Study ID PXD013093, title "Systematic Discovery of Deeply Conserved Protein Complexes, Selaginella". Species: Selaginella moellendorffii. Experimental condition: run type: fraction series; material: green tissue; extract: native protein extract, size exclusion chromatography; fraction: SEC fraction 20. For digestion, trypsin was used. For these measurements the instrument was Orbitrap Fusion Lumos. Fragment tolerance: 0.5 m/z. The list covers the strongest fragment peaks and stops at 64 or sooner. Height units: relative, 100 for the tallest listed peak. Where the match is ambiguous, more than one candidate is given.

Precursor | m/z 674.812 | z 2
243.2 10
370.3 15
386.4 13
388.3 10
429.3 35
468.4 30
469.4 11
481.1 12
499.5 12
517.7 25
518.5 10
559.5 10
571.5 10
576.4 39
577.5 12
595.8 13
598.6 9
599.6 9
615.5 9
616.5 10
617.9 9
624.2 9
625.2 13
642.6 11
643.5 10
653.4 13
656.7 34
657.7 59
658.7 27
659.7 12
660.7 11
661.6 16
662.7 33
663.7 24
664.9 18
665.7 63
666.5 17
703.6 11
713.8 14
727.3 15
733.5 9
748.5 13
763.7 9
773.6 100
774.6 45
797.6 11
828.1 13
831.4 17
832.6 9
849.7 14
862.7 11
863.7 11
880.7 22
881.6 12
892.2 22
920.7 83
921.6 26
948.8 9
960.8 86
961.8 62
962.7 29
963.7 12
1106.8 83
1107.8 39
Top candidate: NQWFPVEDDAK
Probability: 0.99
Modifications: none; Chemical formula: C61H85N15O20; Share of listed intensity explained: 37%; Cleavages seen: 4 of 10; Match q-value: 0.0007; Taxon: Selaginella moellendorffii; Order not fixed by the main ion series: N1-Q2, P5-V6, E7-K11
Interpreted peaks: 243.2 is b2; 429.3 is b3; 559.5 is b4-NH3 or y5-H2O; 576.4 is b4; 577.5 is y5; 665.7 is parent-H2O²⁺; 773.6 is y7; 774.6 is y7 isotope; 920.7 is y8; 921.6 is y8 isotope; 1106.8 is y9; 1107.8 is y9 isotope